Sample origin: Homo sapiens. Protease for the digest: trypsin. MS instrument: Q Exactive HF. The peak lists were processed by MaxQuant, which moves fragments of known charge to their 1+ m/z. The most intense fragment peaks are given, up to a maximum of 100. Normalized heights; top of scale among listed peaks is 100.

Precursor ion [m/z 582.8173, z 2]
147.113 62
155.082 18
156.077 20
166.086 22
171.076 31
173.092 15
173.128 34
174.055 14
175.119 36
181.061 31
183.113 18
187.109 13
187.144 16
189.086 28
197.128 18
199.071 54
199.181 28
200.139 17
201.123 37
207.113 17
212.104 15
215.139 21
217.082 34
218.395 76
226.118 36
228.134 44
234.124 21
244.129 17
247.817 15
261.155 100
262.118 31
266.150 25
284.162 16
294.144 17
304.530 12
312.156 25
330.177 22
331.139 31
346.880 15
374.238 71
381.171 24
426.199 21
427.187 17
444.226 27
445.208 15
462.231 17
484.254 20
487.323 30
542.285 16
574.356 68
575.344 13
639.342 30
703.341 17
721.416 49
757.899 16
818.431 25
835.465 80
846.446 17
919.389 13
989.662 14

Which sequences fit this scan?
ESINFSILNK
Confidence: 99%

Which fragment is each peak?
147.113 → y1
173.128 → internal-SI-CO
183.113 → internal-SI-H2O
189.086 → a2
199.071 → b2-H2O
200.139 → internal-IN-CO
201.123 → internal-SI
217.082 → b2
228.134 → internal-IN
234.124 → internal-NF-CO
244.129 → y2-NH3
261.155 → y2
262.118 → internal-NF
312.156 → b3-H2O
374.238 → y3
426.199 → b4-H2O
427.187 → b4-NH3
462.231 → internal-SINF
487.323 → y4
574.356 → y5
721.416 → y6
818.431 → y7-NH3
835.465 → y7

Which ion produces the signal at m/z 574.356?
m/z 574.356 is due to y5, that is, the last 5 residues (SILNK), charge 1+.

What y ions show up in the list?
y1, y2, y3, y4, y5, y6 and y7.

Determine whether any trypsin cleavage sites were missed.
None present.